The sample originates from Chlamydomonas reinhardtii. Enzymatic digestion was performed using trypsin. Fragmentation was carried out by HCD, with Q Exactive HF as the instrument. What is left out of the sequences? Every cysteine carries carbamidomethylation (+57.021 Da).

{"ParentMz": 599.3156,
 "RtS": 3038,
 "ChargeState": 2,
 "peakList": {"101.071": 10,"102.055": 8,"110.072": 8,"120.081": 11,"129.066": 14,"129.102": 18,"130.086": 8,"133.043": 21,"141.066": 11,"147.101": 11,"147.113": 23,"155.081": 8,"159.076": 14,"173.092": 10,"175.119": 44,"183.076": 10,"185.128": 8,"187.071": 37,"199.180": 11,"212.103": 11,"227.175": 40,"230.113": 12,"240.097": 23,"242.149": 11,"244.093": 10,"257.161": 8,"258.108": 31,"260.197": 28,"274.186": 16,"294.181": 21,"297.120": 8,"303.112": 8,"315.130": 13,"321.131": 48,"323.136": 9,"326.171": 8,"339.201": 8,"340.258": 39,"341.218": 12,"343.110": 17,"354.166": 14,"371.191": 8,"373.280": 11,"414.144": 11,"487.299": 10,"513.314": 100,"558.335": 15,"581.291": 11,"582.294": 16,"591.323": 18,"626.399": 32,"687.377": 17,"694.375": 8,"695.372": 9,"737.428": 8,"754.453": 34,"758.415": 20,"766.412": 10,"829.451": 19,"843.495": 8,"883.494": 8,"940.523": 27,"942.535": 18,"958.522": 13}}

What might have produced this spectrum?
ADAGEQLPQLR
ID confidence: almost certain

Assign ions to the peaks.
175.12 y1, 513.31 y4, 626.40 y5, 754.45 y6, 883.49 y7, 940.52 y8, 187.07 b2, 258.11 b3, 315.13 b4, 737.43 y6-NH3, 240.10 b3-H2O, 297.12 b4-H2O, 159.08 a2, 230.11 a3, 244.09 int DAG, 339.20 int QLP, 371.19 int EQL, 101.07 imm(Q), 102.06 imm(E)

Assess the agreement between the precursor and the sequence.
Referenced to the computed m/z of 599.3148, the error is +1.4 ppm.

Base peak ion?
m/z: 513.314 | Ion: y4 | Description: the last 4 residues (PQLR), charge 1+

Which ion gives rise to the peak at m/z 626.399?
m/z 626.399 represents y5, namely the last 5 residues (LPQLR), charge 1+.

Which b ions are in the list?
b2, b3 and b4.